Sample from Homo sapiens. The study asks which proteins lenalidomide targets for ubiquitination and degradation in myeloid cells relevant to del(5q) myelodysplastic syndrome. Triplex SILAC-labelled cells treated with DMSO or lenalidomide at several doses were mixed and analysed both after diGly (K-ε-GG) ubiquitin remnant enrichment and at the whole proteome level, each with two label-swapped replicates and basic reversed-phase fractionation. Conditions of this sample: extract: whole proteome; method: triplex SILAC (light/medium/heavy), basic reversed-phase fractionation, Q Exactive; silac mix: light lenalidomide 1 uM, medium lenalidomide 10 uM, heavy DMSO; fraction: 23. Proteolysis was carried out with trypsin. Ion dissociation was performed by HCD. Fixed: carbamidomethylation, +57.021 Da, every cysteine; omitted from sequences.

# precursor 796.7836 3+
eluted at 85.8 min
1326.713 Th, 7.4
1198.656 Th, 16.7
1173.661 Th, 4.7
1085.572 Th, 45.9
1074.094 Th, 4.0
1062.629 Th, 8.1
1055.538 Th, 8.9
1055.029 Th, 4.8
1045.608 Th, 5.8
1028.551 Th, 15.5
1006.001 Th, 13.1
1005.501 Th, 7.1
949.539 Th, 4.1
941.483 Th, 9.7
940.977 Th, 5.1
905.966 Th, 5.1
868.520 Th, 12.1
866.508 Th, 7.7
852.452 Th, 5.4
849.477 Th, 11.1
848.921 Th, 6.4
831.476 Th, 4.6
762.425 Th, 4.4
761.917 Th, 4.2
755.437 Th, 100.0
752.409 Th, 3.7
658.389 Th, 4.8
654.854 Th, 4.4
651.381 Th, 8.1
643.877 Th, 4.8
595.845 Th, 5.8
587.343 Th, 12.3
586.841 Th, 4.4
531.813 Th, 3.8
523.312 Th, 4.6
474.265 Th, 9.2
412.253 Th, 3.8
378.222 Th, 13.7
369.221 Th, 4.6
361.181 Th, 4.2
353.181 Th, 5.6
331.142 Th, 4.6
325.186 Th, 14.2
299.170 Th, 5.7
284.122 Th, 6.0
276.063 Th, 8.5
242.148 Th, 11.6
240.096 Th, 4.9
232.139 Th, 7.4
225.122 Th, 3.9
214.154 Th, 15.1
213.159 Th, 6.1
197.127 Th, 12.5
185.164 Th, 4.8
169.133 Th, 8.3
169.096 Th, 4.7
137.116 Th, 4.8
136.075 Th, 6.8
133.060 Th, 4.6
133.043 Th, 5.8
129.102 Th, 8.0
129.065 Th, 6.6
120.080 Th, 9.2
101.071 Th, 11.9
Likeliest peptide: QLGLKQPTPVQLGCIPAILEGR
Confidence: 99%
Chemical formula: C106H182N30O30S
Calculated monoisotopic mass: 2387.3359 Da
Share of listed intensity explained: 73%
Bonds covered: 15 of 21
From protein: Probable ATP-dependent RNA helicase DDX49 (DDX49, Q9Y6V7)
Position in protein: 19-40
Peaks accounted for:
232.14	y2
361.18	y3
474.27	y4
587.34	y5
658.39	y6
755.44	y7
378.22	y7^2
868.52	y8
1028.55	y9
1085.57	y10
1198.66	y11
1326.71	y12
761.92	y14^2
1074.09	y20^2
242.15	b2
299.17	b3
412.25	b4
866.51	b8
1062.63	b10
531.81	b10^2
595.85	b11^2
369.22	y7-H2O^2
654.85	y12-H2O^2
852.45	y16-NH3^2
225.12	b2-NH3
651.38	b6-NH3
849.48	b8-NH3
1173.66	b11-NH3
586.84	b11-H2O^2
643.88	b12-NH3^2
101.07	a1
214.15	a2
169.10	internal PA
169.13	internal PV-CO
197.13	internal PV
325.19	internal PVQ
331.14	internal LGC
133.04	imm C(cam)
762.43	y14^2 isotope